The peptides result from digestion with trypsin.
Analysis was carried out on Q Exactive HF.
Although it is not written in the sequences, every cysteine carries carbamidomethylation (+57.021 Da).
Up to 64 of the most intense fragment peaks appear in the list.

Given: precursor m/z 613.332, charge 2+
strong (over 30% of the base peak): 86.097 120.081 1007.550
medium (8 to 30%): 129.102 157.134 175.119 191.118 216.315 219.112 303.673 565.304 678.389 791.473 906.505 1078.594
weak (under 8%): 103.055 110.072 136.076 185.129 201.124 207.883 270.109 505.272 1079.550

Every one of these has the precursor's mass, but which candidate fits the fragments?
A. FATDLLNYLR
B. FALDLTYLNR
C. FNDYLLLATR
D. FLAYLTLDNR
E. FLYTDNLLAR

Option A, FATDLLNYLR.

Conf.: high, 99%
Assignments: imm. F = 120.08, imm. L/I = 86.10, y8 = 1007.55, a2 = 191.12, y5 = 678.39, y6 = 791.47, b2 = 219.11, y7 = 906.51, y4 = 565.30, y1 = 175.12, y9 = 1078.59, imm. Y = 136.08